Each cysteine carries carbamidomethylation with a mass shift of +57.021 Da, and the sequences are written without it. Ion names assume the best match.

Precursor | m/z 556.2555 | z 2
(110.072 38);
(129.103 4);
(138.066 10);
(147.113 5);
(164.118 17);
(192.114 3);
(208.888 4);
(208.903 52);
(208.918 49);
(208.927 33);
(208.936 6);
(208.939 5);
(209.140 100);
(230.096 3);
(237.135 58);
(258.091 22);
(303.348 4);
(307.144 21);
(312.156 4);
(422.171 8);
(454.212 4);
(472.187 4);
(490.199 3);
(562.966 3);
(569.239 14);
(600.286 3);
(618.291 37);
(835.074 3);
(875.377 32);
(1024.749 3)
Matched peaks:
| m/z | ion |
|---|---|
| 147.11 | y1 +K |
| 307.14 | y2 +C |
| 422.17 | y3 +D |
| 618.29 | y5 +PV |
| 875.38 | y7 +PC |
| 237.14 | b2 +HV |
| 129.10 | y1-H2O |
| 600.29 | y5-H2O |
| 209.14 | a2 |
| 230.10 | internal PC-CO |
| 258.09 | internal PC |
| 312.16 | internal PVD |
| 454.21 | internal VPCP |
| 472.19 | internal CPVD |
| 569.24 | internal PCPVD |
| 110.07 | immonium H |
Rank 1: HVPCPVDCK [high, 99%]
Modified residues: only the fixed ones
Elemental formula: C46H74N14O14S2
Error: +1.3 ppm
Share of listed intensity explained: 65%
Cleavages seen: 5 of 8
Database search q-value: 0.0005
Precursor neutral mass: 1110.496 Da

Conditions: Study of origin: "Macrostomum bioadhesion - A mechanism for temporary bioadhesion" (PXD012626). The sample was sourced from Macrostomum lignano. Conditions of this sample: strain: DV1; material: tail tissue; extract: deglycosylated. The digest was prepared with trypsin. Note that the data were acquired on Q Exactive with HCD fragmentation.